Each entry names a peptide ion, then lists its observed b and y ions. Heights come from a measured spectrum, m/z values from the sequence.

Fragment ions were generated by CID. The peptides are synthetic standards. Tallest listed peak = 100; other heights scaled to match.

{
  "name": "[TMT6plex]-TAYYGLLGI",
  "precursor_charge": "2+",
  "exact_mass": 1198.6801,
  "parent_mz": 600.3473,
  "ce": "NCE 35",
  "mzs": [189.123,302.207,331.218,402.255,415.292,472.313,565.318,635.376,728.382,785.403,898.487,1011.571,1068.593],
  "intensities": [4,19,7,4,7,7,37,11,7,7,100,33,19],
  "annotation": ["y2","y3","b1","b2","y4","y5","b3","y6","b4","b5","b6","b7","b8"]
}

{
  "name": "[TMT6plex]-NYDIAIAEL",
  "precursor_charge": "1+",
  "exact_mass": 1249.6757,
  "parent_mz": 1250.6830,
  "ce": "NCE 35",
  "mzs": [507.276,622.303,735.387,806.425,919.509,990.546,1119.588],
  "intensities": [6,63,39,83,100,73,88],
  "annotation": ["b2","b3","b4","b5","b6","b7","b8"]
}

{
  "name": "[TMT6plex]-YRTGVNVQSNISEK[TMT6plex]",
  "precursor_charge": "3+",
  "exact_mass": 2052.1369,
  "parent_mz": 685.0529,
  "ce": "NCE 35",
  "mzs": [275.171,296.679,325.695,376.276,393.234,460.761,505.318,510.295,549.335,574.325,592.350,617.841,673.878,674.862,705.434,707.404,731.404,752.912,774.920,806.472,819.477,830.963,839.442,906.509,920.515,1019.584,1034.568,1133.636,1147.642,1234.674,1348.717],
  "intensities": [1,1,2,22,1,19,23,13,2,49,100,27,3,64,19,2,65,3,18,3,13,7,23,32,6,8,7,1,5,1,2],
  "annotation": ["b2++","y3++","b3++","y1","b1","b6++","y2","b7++","b2","b8++","y3","b9++","y10++","b10++","y4","b4","b11++","y12++","b12++","b5","y5","y13++","b13++","y6","b6","b7","y7","y8","b8","b9","b10"]
}